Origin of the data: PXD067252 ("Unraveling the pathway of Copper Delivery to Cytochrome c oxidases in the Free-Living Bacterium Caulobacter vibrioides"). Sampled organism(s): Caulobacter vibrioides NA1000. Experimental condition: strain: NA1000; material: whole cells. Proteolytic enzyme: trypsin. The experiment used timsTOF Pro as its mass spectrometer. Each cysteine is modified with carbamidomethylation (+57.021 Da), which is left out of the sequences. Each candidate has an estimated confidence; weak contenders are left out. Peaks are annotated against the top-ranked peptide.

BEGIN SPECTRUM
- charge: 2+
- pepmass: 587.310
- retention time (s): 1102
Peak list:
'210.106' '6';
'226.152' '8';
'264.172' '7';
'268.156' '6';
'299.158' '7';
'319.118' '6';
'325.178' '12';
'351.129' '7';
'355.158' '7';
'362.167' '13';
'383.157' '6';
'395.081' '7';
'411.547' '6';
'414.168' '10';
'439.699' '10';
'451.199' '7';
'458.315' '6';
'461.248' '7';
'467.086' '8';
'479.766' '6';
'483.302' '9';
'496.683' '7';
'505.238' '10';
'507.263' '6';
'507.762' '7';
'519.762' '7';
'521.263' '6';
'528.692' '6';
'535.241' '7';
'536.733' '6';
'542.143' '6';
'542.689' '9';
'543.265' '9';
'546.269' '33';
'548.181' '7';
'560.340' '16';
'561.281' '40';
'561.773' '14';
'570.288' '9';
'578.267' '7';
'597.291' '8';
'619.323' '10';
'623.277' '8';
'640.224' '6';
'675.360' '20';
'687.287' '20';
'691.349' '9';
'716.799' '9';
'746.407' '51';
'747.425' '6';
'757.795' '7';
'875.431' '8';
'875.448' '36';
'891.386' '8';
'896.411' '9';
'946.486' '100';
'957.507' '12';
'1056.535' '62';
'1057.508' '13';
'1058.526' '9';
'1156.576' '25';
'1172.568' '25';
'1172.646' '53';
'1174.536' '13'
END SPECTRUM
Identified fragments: y5 560.340; y6 +D 675.360; y7 +A 746.407; y8 +E 875.448; y9 +A 946.486; y10-H2O 1056.535; y10-NH3 1057.508; b9-H2O 896.411
Hits:
  VQAEADAQTIK	high
Chemical formula: C49H84N14O19; Monoisotopic mass: 1172.6037 Da; Bonds covered: 5 of 10; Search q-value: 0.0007; Protein: Beta-lactamase family protein (CCNA_03183, A0A0H3CE61); Residues: 407-417; Organism: Caulobacter vibrioides; Observed mass: 1172.605 Da